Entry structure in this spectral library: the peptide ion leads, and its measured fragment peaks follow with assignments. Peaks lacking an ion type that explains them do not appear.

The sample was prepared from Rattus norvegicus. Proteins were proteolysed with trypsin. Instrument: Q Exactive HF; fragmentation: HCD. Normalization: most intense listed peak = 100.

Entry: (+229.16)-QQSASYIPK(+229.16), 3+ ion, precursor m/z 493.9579
136.076[53] = Imm-Y|230.171[46] = whole tag|237.168[21] = y_2^2+|358.229[7] = b_1
376.276[41] = y_1|473.330[100] = y_2|644.356[9] = b_4|713.380[20] = b_5-H2O
731.388[26] = b_5|876.441[7] = b_6-H2O|894.451[19] = b_6
Confidence: near certain

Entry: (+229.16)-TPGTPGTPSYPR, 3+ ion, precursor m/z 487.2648
112.087[13] = Imm-R-NH3|136.076[38] = Imm-Y|155.082[26] = internal PG|175.119[57] = y_1
230.171[65] = whole tag|255.146[16] = y_2-NH3|256.128[17] = internal PGT|272.172[17] = y_2
310.164[29] = y_5^2+|331.218[47] = b_1|351.683[25] = y_6-H2O^2+|485.293[40] = b_3
522.267[36] = y_4|558.348[36] = a_4|568.331[17] = b_4-H2O|586.341[79] = b_4
619.321[100] = y_5|740.413[13] = b_6|759.379[15] = y_7-H2O|777.392[23] = y_7
856.434[12] = y_8-H2O|874.442[13] = y_8
Confidence: near certain